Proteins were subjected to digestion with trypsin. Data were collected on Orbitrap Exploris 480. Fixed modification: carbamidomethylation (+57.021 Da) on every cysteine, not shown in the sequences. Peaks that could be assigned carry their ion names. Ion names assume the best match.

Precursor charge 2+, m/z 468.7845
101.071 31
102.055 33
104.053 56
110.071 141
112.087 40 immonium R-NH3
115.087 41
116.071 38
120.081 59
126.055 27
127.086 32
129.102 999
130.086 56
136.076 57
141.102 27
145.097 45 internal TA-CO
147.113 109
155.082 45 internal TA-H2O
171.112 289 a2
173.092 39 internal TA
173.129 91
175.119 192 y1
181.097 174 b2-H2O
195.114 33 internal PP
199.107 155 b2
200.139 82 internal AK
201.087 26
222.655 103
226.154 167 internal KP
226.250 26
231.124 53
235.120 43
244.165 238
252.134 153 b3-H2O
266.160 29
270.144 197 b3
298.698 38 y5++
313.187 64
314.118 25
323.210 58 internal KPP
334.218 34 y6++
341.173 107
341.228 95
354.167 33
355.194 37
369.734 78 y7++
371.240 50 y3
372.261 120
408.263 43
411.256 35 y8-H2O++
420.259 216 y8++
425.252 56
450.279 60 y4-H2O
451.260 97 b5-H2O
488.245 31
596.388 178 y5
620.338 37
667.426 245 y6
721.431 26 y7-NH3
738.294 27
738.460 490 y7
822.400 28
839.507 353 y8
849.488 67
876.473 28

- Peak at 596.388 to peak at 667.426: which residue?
  The residue matching the gap of 71.038 is alanine (A), residue mass 71.037.

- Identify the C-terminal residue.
  Residue: arginine (R).

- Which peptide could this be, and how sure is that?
  PTAAKPPVR, high

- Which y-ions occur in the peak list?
  y1, y3, y5, y6, y7 and y8.

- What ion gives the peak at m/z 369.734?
  m/z 369.734, ion y7++, the last 7 residues (AAKPPVR), charge 2+.